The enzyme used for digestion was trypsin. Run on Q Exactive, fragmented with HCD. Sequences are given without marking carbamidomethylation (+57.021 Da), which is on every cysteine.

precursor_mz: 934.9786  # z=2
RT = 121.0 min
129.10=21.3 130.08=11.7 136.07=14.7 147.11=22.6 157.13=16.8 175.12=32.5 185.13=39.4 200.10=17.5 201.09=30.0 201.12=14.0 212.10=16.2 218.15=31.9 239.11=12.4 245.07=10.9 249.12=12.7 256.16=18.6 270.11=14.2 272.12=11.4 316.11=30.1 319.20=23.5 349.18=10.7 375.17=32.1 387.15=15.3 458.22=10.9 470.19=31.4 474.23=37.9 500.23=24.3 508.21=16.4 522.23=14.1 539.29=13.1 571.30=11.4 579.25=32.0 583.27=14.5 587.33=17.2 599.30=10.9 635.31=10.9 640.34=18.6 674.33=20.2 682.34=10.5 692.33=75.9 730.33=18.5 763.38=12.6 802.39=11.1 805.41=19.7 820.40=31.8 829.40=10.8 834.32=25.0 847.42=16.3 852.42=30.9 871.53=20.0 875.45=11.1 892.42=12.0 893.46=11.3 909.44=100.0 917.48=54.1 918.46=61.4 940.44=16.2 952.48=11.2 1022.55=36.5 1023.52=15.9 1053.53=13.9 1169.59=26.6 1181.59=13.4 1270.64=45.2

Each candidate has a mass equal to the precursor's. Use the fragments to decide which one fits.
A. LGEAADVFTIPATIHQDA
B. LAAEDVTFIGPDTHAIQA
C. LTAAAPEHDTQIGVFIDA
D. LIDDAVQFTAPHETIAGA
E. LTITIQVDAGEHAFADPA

B = LAAEDVTFIGPDTHAIQA.

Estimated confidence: 0.99
Fragment annotation:
ion	m/z
a2+	157.13
b2+	185.13
y2-H2O+	200.10
y2-NH3+	201.09
b3+	256.16
internal GPD	270.11
internal AAE	272.12
internal AED	316.11
internal AAED	387.15
b5+	500.23
internal PDTHA	522.23
y5+	539.29
a6+	571.30
b6+	599.30
internal PDTHAI	635.31
y6+	640.34
b7-H2O+	682.34
b8-H2O+	829.40
b8+	847.42
y8+	852.42
y9+	909.44
y11+	1169.59
y12+	1270.64